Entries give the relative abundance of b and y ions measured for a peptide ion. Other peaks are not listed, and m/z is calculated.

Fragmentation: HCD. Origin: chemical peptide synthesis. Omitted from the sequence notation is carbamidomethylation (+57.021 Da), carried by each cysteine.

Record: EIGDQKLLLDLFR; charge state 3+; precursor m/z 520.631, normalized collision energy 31
  175.119 <9.0> = y1
  243.134 <6.0> = b2
  322.187 <16.0> = y2
  332.195 <5.0> = y5++
  435.271 <46.0> = y3
  509.326 <8.0> = y8++
  550.298 <100.0> = y4
  573.356 <8.0> = y9++
  619.853 <1.0> = b11++
  630.869 <4.0> = y10++
  659.380 <67.0> = y11++
  663.382 <88.0> = y5
  671.336 <2.0> = b6
  715.922 <3.0> = y12++
  776.466 <40.0> = y6
  784.420 <4.0> = b7
  889.551 <25.0> = y7
  897.504 <2.0> = b8
  1017.646 <5.0> = y8

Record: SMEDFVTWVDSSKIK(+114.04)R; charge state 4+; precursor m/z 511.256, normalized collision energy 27
  175.119 <5.0> = y1
  219.080 <10.0> = b2
  348.122 <4.0> = b3
  349.537 <3.0> = y8+++
  373.238 <2.0> = y5++
  411.563 <8.0> = y9+++
  416.754 <18.0> = y6++
  417.257 <8.0> = y2
  445.246 <8.0> = y10+++
  463.149 <11.0> = b4
  474.267 <64.0> = y7++
  478.268 <2.0> = y11+++
  523.801 <100.0> = y8++
  610.218 <26.0> = b5
  616.841 <87.0> = y9++
  652.328 <1.0> = y15+++
  667.365 <92.0> = y10++
  709.286 <11.0> = b6
  716.899 <9.0> = y11++
  790.433 <4.0> = y12++
  810.334 <6.0> = b7
  832.500 <6.0> = y6
  847.947 <2.0> = y13++
  947.527 <13.0> = y7
  996.413 <2.0> = b8
  1046.595 <7.0> = y8

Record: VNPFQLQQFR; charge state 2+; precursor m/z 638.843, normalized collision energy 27
  175.119 <2.0> = y1
  214.119 <12.0> = b2
  322.187 <3.0> = y2
  450.246 <5.0> = y3
  483.761 <2.0> = y7++
  532.288 <100.0> = y8++
  578.305 <9.0> = y4
  589.309 <6.0> = y9++
  691.389 <13.0> = y5
  819.447 <17.0> = y6
  966.516 <7.0> = y7
  1063.568 <27.0> = y8